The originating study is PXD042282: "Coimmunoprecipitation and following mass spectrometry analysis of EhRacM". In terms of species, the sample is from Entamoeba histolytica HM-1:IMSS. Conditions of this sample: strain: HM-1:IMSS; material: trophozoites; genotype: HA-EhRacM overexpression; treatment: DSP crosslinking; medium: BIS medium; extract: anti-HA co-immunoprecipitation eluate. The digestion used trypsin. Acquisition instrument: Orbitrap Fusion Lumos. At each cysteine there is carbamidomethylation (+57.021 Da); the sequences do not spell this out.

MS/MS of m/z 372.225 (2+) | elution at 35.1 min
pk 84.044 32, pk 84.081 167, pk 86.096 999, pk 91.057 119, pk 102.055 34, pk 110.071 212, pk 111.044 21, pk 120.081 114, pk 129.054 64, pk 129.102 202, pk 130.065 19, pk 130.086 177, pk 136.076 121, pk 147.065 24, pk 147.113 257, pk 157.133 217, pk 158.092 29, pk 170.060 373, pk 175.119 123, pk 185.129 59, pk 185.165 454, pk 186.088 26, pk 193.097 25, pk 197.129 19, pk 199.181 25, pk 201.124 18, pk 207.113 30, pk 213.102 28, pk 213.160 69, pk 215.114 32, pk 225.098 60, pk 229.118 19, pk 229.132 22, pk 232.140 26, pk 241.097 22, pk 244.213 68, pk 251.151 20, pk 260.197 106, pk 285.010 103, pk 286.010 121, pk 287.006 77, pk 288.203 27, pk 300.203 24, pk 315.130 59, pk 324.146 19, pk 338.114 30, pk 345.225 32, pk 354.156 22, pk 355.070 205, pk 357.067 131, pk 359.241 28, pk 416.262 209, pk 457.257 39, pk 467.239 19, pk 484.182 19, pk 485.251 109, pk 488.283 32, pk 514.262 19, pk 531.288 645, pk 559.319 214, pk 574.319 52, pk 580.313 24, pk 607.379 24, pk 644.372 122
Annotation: 175.119 y1 +R | 232.140 y2 +G | 345.225 y3 +I | 416.262 y4 +A | 531.288 y5 +D | 644.372 y6 +I | 213.160 b2 +VI | 158.092 y1-NH3 | 215.114 y2-NH3 | 514.262 y5-NH3 | 185.165 a2 | 157.133 internal AI-CO | 185.129 internal AI | 201.124 internal ID-CO | 229.118 internal ID | 86.096 imm L/I
Possible peptides:
1. VIDAIGR (99%)
Mods: none | Molecular formula: C32H58N10O10 | Explained intensity: 45% | Cleavages seen: 6 of 6 | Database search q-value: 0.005 | Protein match: Uncharacterized protein (EHI_137110, C4M5Y9) | Protein's organism: Entamoeba histolytica | Precursor neutral mass: 742.435 Da